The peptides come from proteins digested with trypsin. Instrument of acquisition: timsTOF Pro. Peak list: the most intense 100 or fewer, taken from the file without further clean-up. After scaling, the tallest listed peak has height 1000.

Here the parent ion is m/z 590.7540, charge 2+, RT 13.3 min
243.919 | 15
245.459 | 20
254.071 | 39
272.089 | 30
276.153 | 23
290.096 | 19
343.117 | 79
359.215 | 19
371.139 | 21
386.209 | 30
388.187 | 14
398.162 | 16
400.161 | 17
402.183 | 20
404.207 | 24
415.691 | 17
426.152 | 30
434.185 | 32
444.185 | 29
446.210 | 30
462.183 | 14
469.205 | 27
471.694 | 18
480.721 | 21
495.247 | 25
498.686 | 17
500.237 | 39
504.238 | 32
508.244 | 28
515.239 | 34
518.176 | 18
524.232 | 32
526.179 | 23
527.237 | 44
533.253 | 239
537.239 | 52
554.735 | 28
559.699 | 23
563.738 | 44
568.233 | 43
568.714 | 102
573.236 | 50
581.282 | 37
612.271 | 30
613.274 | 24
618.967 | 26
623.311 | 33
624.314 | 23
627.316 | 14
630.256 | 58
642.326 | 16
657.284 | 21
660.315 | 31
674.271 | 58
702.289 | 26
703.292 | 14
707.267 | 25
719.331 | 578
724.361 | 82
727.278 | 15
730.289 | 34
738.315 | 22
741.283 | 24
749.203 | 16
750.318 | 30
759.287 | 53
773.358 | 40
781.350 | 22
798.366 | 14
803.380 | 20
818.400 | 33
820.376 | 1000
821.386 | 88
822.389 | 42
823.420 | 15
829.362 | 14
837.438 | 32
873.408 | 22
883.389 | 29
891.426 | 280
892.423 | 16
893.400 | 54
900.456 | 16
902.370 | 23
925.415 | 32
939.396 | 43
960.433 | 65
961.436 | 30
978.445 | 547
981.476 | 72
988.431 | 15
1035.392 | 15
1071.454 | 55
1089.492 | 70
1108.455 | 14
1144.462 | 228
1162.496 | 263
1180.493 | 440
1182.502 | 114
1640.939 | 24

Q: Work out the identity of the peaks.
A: 276.153 (y2 +EK) | 404.207 (y3 +Q) | 533.253 (y4 +E) | 719.331 (y5 +W) | 820.376 (y6 +T) | 446.210 (y7^2 +A) | 978.445 (y8 +S) | 290.096 (b3 +N(+0.98)SS) | 462.183 (b5 +AT) | 515.239 (y4-H2O) | 402.183 (y6-NH3^2) | 873.408 (y7-H2O) | 960.433 (y8-H2O) | 480.721 (y8-H2O^2) | 524.232 (y9-H2O^2) | 272.089 (b3-H2O) | 759.287 (b7-H2O) | 434.185 (a5) | 444.185 (internal WEQ) | 821.386 (y6 13C) | 822.389 (y6 13C2) | 961.436 (y8-H2O 13C)

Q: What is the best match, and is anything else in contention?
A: N(+0.98)SSATWEQEK [0.99]

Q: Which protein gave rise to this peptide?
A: Uncharacterized protein (PDIGIT_LOCUS7175, A0A9W4UFV2), residues 348 to 357.

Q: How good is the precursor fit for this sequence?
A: Referenced to the computed m/z of 590.7595, the error is -9.3 ppm.

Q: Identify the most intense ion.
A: m/z 820.376 is assigned as y6, that is, the last 6 residues (TWEQEK), charge 1+.